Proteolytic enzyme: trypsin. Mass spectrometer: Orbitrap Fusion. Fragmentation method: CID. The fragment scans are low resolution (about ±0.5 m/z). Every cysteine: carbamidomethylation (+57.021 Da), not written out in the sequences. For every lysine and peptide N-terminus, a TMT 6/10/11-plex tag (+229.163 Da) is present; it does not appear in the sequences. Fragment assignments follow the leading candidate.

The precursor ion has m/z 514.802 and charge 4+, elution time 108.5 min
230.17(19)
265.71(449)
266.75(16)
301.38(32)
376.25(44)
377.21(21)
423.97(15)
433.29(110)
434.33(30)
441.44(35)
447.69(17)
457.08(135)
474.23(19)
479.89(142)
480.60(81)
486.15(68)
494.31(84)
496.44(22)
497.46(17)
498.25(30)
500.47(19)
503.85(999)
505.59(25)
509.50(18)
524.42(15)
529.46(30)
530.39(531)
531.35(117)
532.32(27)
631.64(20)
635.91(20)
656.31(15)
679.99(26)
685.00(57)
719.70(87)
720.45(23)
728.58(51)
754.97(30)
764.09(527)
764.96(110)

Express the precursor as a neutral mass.
Taking the proton mass 1.00728 off the m/z and then multiplying by 4 gives 2055.179 Da.

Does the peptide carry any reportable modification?
Yes. On the peptide: oxidation on M3.

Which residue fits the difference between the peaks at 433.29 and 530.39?
The distance between the peaks is 97.10, which fits the residue mass of proline (P), 97.05.

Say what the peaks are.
{"376.25": "y1 +K", "433.29": "y2 +G", "530.39": "y3 +P", "265.71": "y3^2", "301.38": "y4^2 +A", "496.44": "y8^2", "441.44": "b3^2 +FKM(+15.99)", "685.00": "b8^2", "728.58": "b9^2 +S", "764.09": "b10^2 +A", "719.70": "b9-H2O^2", "754.97": "b10-H2O^2", "434.33": "y2 iso1", "531.35": "y3 iso1"}

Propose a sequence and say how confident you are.
FKM(+15.99)PSFGVSAPGK [secure]

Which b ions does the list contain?
b3, b8, b9 and b10.

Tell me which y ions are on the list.
y1, y2, y3, y4 and y8.